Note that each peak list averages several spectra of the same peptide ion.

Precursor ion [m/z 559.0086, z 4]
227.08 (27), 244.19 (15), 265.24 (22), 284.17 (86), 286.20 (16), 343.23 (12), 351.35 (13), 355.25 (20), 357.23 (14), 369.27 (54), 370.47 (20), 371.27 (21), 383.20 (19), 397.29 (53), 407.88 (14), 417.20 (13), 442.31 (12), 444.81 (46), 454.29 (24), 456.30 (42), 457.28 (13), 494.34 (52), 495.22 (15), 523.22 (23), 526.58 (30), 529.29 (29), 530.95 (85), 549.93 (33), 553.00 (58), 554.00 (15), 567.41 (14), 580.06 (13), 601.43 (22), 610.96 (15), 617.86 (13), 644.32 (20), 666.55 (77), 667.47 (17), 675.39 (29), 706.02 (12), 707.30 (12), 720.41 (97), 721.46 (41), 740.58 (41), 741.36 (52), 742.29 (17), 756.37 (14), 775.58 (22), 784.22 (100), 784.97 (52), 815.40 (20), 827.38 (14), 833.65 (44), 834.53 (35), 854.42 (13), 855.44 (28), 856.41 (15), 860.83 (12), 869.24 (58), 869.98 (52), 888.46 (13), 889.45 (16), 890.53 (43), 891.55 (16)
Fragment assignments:
369.27: y3
529.29: y4
265.24: y4++
644.32: y5
741.36: y6
371.27: y6++
855.44: y7
610.96: y10++
494.34: y12+++
784.22: y13++
869.24: y15++
397.29: b4
567.41: b6
666.55: b7 or y11-H2O++
742.29: y6 M+1
856.41: y7 M+1
Proposed peptides:
1. LPDAVAVSMEDHINPN[+0.9840]C[+57.0215]HGR, probability 95%
Modified residues: deamidation on N16 and carbamidomethylation on C17
Formula: C92H145N29O32S2
Calculated monoisotopic mass: 2232.0052 Da
Protein: UDP-N-acetylmuramoyl-L-alanyl-D-glutamate--2,6-diaminopimelate ligase (murE, P22188)
Position in protein: 253-272

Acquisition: Species: Escherichia coli. Peptides were fragmented with HCD. Fragments were measured at unit resolution, so match them within 0.5 m/z.